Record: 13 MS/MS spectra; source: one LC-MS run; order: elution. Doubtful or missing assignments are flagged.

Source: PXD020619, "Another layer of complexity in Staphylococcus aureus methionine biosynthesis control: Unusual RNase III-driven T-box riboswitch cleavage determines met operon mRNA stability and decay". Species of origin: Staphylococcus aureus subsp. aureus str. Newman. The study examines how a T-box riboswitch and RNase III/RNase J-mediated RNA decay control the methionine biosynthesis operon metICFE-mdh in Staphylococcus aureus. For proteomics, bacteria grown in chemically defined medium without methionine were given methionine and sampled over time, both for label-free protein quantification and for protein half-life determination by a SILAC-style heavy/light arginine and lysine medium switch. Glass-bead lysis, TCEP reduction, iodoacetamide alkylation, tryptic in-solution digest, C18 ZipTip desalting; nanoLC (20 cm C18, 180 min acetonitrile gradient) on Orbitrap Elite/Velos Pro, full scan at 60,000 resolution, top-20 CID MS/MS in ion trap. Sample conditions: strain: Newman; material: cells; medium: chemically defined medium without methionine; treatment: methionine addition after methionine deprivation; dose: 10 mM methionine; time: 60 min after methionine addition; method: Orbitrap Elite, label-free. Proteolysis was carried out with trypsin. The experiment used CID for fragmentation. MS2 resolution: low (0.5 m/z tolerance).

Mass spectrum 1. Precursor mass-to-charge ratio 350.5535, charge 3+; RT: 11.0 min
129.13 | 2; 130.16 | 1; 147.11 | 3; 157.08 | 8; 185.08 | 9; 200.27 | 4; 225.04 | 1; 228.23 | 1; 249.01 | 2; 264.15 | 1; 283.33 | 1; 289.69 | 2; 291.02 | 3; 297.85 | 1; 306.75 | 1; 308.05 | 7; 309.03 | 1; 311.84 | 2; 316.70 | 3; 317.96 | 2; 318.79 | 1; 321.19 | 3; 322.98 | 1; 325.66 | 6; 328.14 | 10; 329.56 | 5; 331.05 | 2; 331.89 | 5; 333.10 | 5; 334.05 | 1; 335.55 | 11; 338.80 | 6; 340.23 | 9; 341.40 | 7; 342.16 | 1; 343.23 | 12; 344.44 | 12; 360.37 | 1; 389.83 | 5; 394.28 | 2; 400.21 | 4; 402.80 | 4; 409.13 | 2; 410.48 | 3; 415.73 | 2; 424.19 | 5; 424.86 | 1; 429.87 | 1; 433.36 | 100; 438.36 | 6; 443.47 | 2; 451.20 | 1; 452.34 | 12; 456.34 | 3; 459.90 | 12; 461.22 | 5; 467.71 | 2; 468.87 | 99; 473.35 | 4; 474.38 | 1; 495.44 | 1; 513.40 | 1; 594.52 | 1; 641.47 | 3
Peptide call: LASHK(+57.02)LPVK
Conf.: medium, 70%
Other candidates: something unlisted (very low, 30%)
Labelled peaks: 129.13 y1-H2O, 147.11 y1, 157.08 a2, 185.08 b2, 321.19 y5++, 343.23 y3, 389.83 y6++, 402.80 b7++, 433.36 y7++, 452.34 b8++, 456.34 y4, 459.90 y8-H2O++, 468.87 y8++, 641.47 y5

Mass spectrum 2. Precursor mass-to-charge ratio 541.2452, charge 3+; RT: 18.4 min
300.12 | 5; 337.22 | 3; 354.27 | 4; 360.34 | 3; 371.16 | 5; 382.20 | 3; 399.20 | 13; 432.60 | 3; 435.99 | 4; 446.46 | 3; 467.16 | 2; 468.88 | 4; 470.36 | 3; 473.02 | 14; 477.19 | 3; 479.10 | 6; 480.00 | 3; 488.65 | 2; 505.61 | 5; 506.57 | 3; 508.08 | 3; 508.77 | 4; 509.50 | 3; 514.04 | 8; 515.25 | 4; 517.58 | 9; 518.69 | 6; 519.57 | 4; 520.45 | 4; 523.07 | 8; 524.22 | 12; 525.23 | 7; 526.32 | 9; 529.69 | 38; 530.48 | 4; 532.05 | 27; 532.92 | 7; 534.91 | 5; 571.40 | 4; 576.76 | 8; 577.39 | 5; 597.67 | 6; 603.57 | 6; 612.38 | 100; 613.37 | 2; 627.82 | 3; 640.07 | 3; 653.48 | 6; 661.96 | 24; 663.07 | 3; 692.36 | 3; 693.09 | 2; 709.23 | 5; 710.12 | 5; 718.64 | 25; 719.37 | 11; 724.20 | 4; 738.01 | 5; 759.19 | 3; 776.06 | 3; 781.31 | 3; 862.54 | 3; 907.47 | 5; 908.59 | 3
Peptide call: ANNVATDAN(+0.98)HSYTSR
Conf.: fairly high, 85%
Other candidates: something unlisted (very low, 15%)
Modified residues: deamidation on N9; Calculated monoisotopic mass: 1620.7128 Da; Source protein: UPF0478 protein SAV1739 (SAV1739, Q99TC5)
Labelled peaks: 300.12 b3, 399.20 b4, 470.36 b5, 526.32 y4 or y9++, 571.40 b6, 612.38 y11++, 661.96 y12++, 718.64 y13++

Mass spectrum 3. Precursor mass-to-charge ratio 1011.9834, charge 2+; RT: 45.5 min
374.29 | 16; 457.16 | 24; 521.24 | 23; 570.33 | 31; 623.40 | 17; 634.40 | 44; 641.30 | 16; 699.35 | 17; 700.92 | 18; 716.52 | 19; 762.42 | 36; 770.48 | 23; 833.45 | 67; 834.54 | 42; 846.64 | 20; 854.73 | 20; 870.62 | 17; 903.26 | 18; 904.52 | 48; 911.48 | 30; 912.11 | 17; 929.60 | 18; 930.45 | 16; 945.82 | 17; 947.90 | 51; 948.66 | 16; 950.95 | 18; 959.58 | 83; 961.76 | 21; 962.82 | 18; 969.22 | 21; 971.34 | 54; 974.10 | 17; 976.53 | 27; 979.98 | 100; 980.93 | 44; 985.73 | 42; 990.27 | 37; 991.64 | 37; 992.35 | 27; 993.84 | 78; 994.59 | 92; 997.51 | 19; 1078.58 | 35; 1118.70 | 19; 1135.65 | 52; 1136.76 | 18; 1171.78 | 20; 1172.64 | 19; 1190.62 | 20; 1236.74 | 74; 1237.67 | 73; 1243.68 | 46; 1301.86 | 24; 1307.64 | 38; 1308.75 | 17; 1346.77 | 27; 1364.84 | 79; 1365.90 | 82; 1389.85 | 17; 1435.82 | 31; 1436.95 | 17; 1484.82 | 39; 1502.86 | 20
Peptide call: LSN(+0.98)GNTAGATGSSAAQIM(+15.99)AQR
Conf.: medium, 75%
Other candidates: LSNGN(+0.98)TAGATGSSAAQIM(+15.99)AQR (very low, 20%)
Same sequence; the site is what is uncertain.
Source protein: Probable transglycosylase IsaA (isaA, A6QK59)
Labelled peaks (best match): 374.29 y3, 521.24 y4, 570.33 b6-H2O, 634.40 y5, 641.30 b7-H2O, 699.35 b8-NH3, 716.52 b8, 762.42 y6, 770.48 b9-NH3, 833.45 y7, 834.54 y7 M+1, 854.73 y18++, 904.52 y8, 912.11 y19++, 991.64 y9, 1078.58 y10, 1135.65 y11, 1136.76 y11 M+1, 1190.62 b14, 1236.74 y12, 1237.67 y12 M+1, 1307.64 y13, 1308.75 y13 M+1, 1346.77 y14-H2O, 1364.84 y14, 1365.90 y14 M+1, 1435.82 y15, 1436.95 y15 M+1, 1502.86 b17

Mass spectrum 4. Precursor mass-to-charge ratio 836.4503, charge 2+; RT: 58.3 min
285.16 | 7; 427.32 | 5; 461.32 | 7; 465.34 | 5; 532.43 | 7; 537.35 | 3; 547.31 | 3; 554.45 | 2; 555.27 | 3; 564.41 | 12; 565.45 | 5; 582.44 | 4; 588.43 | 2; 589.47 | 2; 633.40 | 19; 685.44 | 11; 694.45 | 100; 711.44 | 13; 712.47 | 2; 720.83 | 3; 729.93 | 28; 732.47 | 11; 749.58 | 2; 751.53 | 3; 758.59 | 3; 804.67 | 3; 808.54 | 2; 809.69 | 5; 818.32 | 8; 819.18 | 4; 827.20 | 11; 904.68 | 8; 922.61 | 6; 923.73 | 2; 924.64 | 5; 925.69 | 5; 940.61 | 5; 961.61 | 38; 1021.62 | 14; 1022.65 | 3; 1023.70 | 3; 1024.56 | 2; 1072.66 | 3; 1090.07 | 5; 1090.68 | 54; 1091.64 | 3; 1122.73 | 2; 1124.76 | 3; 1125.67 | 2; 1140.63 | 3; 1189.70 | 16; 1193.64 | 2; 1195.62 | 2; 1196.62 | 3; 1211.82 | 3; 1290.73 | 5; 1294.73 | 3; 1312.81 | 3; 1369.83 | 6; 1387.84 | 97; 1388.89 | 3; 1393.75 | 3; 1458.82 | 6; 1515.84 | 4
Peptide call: (+57.02)-VGAPTVEGATVTATVNK
Conf.: medium, 80%
Other candidates: something unlisted (very low, 20%)
Labelled peaks: 285.16 b3, 461.32 y4, 465.34 b5-H2O, 532.43 y5, 554.45 a6, 564.41 b6-H2O, 565.45 b6-H2O M+1, 582.44 b6, 633.40 y6, 685.44 y14-H2O++, 694.45 y14++, 711.44 b7, 712.47 b7 M+1, 729.93 y15++, 732.47 y7, 758.59 y16++, 827.20 p-H2O++, 904.68 y9, 922.61 b10-H2O, 923.73 b10-H2O M+1, 940.61 b10, 961.61 y10, 1021.62 b11-H2O, 1022.65 b11-H2O M+1, 1072.66 y11-H2O, 1090.68 y11, 1091.64 y11 M+1, 1122.73 b12-H2O, 1140.63 b12, 1189.70 y12, 1193.64 b13-H2O, 1211.82 b13, 1290.73 y13, 1294.73 b14-H2O, 1312.81 b14, 1369.83 y14-H2O, 1387.84 y14, 1388.89 y14 M+1, 1393.75 b15-H2O, 1458.82 y15, 1515.84 y16

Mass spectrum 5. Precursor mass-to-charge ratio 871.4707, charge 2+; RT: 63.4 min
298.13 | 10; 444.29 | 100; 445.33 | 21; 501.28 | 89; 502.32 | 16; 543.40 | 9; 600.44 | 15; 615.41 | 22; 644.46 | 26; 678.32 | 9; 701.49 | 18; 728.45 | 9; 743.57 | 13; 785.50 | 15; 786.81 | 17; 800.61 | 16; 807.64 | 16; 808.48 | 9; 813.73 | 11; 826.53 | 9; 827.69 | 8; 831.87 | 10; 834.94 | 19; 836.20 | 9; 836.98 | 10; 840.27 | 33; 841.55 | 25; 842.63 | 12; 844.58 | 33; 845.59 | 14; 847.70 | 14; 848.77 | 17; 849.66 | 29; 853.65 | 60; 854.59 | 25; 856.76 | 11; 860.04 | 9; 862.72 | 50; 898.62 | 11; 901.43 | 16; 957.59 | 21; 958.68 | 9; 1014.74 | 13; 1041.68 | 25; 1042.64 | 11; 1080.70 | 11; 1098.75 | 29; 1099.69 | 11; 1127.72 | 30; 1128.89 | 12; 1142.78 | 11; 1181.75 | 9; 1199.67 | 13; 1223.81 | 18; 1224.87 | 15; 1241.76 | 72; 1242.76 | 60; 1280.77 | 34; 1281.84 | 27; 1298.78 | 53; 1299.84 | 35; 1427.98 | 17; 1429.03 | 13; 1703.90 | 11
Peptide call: KE(+57.02)GNEGLLTVTVPAEK
Conf.: very low, 30%
Other candidates: (+57.02)-KEGNEGLLTVTVPAEK (very low, 20%); K(+57.02)EGNEGLLTVTVPAEK (very low, 20%); KEGNE(+57.02)GLLTVTVPAEK (very low, 5%); something unlisted (very low, 25%)
Same sequence; the site is what is uncertain.
Labelled peaks (best match): 298.13 b2-NH3, 444.29 y4, 445.33 y4 M+1, 543.40 y5, 600.44 b11++, 615.41 b5, 644.46 y6, 743.57 y7, 785.50 b7, 807.64 y15++, 826.53 y8-H2O, 844.58 y8, 845.59 y8 M+1, 862.72 p-H2O++, 898.62 b8, 957.59 y9, 958.68 y9 M+1, 1080.70 b10-H2O, 1098.75 b10, 1099.69 b10 M+1, 1127.72 y11, 1128.89 y11 M+1, 1181.75 b11-H2O, 1199.67 b11, 1280.77 b12-H2O, 1281.84 b12-H2O M+1, 1298.78 b12, 1299.84 b12 M+1, 1427.98 y14, 1429.03 y14 M+1

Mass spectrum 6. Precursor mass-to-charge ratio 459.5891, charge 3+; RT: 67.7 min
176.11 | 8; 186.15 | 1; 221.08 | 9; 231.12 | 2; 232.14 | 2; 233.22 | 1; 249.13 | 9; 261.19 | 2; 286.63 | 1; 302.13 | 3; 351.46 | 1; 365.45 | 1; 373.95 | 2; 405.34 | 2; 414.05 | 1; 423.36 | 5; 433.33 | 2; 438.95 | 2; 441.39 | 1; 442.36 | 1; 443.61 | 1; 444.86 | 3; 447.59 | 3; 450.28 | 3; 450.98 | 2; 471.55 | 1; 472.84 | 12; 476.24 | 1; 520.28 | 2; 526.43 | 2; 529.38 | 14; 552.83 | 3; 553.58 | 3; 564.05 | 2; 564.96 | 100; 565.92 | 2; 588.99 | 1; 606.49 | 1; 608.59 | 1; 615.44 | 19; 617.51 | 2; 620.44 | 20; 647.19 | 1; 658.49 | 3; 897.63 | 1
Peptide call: FTALVVVGDKN(+0.98)GR
Conf.: fairly high, 90%
Modified residues: deamidation on N11; Calculated monoisotopic mass: 1375.7460 Da; Source protein: Small ribosomal subunit protein uS5 (rpsE, A6QJ75)
Labelled peaks: 221.08 a2, 232.14 y2, 249.13 b2, 302.13 b3-H2O, 423.36 y8++, 433.33 b4, 472.84 y9++, 520.28 y10-H2O++, 529.38 y10++, 564.96 y11++, 615.44 y12++

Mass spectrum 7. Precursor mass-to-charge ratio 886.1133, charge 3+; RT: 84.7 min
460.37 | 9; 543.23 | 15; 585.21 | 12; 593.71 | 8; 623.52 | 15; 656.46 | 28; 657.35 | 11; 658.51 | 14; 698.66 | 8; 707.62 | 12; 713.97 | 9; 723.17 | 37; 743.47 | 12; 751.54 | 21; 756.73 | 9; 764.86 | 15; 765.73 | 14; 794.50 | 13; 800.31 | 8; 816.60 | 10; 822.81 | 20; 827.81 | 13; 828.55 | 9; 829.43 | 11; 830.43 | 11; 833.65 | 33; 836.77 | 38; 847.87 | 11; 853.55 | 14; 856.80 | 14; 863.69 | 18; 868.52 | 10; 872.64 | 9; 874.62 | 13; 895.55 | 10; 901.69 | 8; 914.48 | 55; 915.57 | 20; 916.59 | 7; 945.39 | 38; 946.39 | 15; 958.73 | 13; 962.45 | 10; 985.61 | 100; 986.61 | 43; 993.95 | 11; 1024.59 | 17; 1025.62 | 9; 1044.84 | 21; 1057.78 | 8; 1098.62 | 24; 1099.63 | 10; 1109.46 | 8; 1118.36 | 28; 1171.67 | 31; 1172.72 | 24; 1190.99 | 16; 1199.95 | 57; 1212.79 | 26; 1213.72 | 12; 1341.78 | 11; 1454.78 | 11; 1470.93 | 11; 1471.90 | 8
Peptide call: (+57.02)-AREELSSDKLEENIAYQYATIR
Conf.: medium, 65%
Other candidates: something unlisted (very low, 35%)
Labelled peaks: 460.37 y4, 543.23 b4, 593.71 b10++, 623.52 y5, 656.46 b5, 657.35 b5 M+1, 658.51 b11++, 713.97 b12-H2O++, 723.17 b12++, 743.47 b6, 751.54 y6, 836.77 b14++, 856.80 y14++, 914.48 y7, 915.57 y7 M+1, 945.39 b8, 946.39 b8 M+1, 985.61 y8, 986.61 y8 M+1, 1057.78 y18++, 1098.62 y9, 1099.63 y9 M+1, 1212.79 y10, 1213.72 y10 M+1, 1341.78 y11, 1470.93 y12, 1471.90 y12 M+1

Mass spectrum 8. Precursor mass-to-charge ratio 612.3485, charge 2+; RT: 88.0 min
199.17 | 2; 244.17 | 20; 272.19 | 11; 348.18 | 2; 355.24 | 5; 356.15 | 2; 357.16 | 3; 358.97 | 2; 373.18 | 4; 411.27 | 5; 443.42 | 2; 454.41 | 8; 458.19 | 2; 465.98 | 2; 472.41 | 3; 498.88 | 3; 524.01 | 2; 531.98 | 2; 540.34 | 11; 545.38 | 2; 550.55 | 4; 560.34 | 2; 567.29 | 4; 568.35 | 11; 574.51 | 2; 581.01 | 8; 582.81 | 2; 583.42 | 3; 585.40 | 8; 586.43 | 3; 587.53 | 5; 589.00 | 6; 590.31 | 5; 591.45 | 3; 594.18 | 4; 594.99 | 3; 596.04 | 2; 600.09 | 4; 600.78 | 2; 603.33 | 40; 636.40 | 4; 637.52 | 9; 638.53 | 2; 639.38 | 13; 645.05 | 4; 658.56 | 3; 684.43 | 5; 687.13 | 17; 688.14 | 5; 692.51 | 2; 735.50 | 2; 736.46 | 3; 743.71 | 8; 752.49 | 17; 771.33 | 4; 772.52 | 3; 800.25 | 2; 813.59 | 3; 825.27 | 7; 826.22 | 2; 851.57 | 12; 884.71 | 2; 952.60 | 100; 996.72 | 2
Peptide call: (+57.02)-TITVLVETYK
Conf.: low, 55%
Other candidates: something unlisted (low, 45%)
Labelled peaks: 244.17 a2, 272.19 b2, 355.24 b3-H2O, 373.18 b3, 411.27 y3, 454.41 b4-H2O, 472.41 b4, 540.34 y4, 568.35 b5-NH3, 585.40 b5, 586.43 b5 M+1, 603.33 p-H2O++, 639.38 y5, 684.43 b6, 735.50 y6-NH3, 752.49 y6, 813.59 b7, 851.57 y7, 952.60 y8

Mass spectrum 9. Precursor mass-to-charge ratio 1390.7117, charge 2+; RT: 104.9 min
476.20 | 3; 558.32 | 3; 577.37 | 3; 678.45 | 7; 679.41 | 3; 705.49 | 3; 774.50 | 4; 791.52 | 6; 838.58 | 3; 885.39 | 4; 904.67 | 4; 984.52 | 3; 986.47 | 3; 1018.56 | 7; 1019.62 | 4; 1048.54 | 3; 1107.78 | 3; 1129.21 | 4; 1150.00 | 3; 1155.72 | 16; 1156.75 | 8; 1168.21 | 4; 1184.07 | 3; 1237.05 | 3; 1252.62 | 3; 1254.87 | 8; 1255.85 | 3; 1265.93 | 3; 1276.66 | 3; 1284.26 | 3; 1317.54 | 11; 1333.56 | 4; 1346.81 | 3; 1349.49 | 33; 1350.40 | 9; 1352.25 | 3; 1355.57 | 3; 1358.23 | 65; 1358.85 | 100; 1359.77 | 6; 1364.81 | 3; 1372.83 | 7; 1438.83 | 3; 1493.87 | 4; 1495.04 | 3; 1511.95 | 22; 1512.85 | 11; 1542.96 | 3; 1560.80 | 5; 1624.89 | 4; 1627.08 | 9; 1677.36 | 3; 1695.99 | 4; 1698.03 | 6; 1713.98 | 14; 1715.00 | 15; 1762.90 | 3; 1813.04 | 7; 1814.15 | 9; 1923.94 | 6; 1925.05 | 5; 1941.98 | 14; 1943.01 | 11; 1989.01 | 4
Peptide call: VLYM(+15.99)TVDEVSDEKVHNIITTLSEK via the M+1 peak
Conf.: high, 99%
Modified residues: oxidation on M4; Calculated monoisotopic mass: 2778.3997 Da; Source protein: Phosphoribosylformylglycinamidine synthase subunit PurS (purS, A0A8G2HZG4)
Labelled peaks: 476.20 y4, 577.37 y5, 678.45 y6, 679.41 y6 M+1, 705.49 b6-H2O, 774.50 y7-NH3, 791.52 y7, 838.58 b7, 904.67 y8, 1018.56 y9, 1019.62 y9 M+1, 1048.54 b9-H2O, 1129.21 y20++, 1155.72 y10, 1156.75 y10 M+1, 1254.87 y11, 1255.85 y11 M+1, 1284.26 y22++, 1317.54 b23++, 1364.81 y12-H2O, 1493.87 y13-H2O, 1495.04 y13-H2O M+1, 1511.95 y13, 1512.85 y13 M+1, 1624.89 b14, 1627.08 y14, 1695.99 y15-H2O, 1713.98 y15, 1715.00 y15 M+1, 1813.04 y16, 1814.15 y16 M+1, 1941.98 y17, 1943.01 y17 M+1, 1989.01 b17

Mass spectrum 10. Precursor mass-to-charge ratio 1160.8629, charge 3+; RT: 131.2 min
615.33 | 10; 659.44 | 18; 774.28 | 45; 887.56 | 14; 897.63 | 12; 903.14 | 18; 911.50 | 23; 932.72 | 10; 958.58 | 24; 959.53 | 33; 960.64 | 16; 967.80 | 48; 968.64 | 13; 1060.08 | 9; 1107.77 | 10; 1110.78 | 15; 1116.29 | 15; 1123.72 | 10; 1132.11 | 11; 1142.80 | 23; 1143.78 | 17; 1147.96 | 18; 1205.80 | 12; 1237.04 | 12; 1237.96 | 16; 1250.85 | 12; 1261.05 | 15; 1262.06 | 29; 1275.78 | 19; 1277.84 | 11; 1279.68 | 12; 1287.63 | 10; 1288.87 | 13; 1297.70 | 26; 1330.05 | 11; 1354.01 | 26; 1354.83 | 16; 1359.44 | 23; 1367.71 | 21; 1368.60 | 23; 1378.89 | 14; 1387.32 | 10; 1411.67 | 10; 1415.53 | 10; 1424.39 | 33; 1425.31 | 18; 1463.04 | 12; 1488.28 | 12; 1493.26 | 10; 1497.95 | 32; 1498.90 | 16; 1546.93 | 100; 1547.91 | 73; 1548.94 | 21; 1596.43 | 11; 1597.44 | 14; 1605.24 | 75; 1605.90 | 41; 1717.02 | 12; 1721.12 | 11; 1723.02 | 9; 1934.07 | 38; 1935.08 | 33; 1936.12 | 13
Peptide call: M(+15.99)QGYN(+0.98)VLHPMGWDAFGLPAEQYALDTGNDPR
Conf.: low, 45%
Other candidates: M(+15.99)QGYNVLHPMGWDAFGLPAEQ(+0.98)YALDTGNDPR (very low, 25%); M(+15.99)Q(+0.98)GYNVLHPMGWDAFGLPAEQYALDTGNDPR (very low, 5%); something unlisted (very low, 25%)
Same sequence; the site is what is uncertain.
Labelled peaks (best match): 659.44 y6, 887.56 y8, 911.50 b16++, 932.72 y17++, 958.58 y9, 967.80 b17++ or y18++, 1107.77 b20-H2O++, 1261.05 y23++, 1262.06 b22++, 1288.87 b23-H2O++, 1297.70 b23++, 1330.05 y24++, 1378.89 y12, 1411.67 b25++, 1493.26 y27++, 1546.93 y14, 1596.43 b29-H2O++, 1605.24 b29++, 1717.02 y16

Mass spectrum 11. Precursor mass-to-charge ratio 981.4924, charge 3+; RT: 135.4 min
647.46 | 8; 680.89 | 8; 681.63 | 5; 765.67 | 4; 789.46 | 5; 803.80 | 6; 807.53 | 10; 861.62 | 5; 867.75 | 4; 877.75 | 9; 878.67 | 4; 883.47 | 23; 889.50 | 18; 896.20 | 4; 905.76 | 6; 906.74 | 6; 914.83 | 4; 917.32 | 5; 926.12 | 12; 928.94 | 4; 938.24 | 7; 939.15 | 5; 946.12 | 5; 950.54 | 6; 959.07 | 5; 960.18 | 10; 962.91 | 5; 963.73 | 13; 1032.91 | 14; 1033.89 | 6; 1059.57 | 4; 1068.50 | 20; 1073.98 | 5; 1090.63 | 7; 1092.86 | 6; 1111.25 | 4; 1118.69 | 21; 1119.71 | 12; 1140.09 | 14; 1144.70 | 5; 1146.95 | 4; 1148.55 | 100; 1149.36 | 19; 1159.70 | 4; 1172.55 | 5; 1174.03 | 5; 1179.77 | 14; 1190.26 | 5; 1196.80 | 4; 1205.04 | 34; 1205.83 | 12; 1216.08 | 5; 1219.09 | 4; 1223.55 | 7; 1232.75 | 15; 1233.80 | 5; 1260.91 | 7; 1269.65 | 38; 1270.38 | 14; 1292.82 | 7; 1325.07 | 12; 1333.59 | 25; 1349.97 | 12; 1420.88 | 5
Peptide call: YLQEIC(+57.02)AVDQ(+0.98)DFVKNPDVTVEAFLK
Conf.: fairly high, 85%
Other candidates: YLQEIC(+57.02)AVDQDFVKN(+0.98)PDVTVEAFLK (very low, 10%)
Same sequence; the site is what is uncertain.
Modified residues: carbamidomethylation on C6 and deamidation on Q10; Calculated monoisotopic mass: 2941.4419 Da; Source protein: Elongation factor Ts (tsf, A6QGF7)
Labelled peaks (best match): 647.46 b5, 807.53 y7, 861.62 y15++, 889.50 y8-NH3 or y23+++, 926.12 y16++, 1032.91 y18++, 1068.50 b18++ or y19++, 1118.69 y10, 1119.71 y10 M+1, 1148.55 y20++, 1205.04 y21++, 1232.75 y11, 1233.80 y11 M+1, 1269.65 y22++

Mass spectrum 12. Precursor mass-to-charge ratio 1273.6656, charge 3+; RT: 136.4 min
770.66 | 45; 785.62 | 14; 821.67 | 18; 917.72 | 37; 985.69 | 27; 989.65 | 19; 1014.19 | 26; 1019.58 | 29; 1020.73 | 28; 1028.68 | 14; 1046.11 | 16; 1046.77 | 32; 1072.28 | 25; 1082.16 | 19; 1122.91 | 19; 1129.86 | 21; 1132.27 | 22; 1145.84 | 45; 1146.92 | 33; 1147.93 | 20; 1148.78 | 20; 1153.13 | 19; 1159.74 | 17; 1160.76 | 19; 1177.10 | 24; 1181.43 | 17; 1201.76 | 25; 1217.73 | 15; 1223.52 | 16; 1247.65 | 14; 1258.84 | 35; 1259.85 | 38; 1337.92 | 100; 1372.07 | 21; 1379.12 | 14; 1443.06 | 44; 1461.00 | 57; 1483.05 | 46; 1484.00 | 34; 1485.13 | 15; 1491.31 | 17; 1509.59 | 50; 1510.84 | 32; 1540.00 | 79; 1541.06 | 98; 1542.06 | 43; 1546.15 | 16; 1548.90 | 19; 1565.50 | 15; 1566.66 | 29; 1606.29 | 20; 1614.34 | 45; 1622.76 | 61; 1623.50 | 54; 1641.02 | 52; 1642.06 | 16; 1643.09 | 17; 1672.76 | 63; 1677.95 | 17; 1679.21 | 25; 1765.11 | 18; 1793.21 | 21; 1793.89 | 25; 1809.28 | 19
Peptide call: EYAIVNLDQLNKFEDGTEVTPALLVESGVVK(+57.02)NEK
Conf.: very low, 25%
Other candidates: EYAIVNLDQLNKFEDGTEVTPALLVESGVVKNE(+57.02)K (very low, 10%); something unlisted (medium, 65%)
Same sequence; the site is what is uncertain.
Labelled peaks (best match): 770.66 y14++, 785.62 b7-H2O, 917.72 y8, 985.69 y18++, 1014.19 y19++, 1028.68 b9-H2O or y9-H2O, 1046.77 y9, 1145.84 y10, 1146.92 y10 M+1, 1159.74 b10, 1258.84 y11, 1337.92 b24++, 1372.07 y12, 1443.06 y13, 1540.00 y14, 1548.90 b13, 1565.50 y28++, 1622.76 y29++, 1641.02 y15, 1642.06 y15 M+1, 1677.95 b14, 1765.11 a15, 1793.21 b15

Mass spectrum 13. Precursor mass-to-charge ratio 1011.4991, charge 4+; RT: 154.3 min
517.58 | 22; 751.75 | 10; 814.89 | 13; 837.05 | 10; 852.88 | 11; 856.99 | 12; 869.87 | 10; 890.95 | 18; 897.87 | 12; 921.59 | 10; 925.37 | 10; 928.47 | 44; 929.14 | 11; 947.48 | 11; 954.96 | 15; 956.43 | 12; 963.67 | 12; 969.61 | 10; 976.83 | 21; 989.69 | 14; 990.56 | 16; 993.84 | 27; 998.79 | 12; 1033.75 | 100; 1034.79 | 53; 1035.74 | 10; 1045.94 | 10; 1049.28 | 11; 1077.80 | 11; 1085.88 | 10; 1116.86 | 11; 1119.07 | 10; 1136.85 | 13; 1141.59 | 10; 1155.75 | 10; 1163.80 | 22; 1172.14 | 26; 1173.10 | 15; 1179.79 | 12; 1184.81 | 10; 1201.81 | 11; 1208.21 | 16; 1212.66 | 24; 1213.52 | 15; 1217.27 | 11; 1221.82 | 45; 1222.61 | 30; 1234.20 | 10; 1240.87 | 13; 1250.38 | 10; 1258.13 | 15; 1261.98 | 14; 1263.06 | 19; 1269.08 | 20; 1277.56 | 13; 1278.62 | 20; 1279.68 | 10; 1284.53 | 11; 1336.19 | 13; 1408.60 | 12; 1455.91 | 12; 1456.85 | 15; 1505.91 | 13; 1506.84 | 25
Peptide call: unknown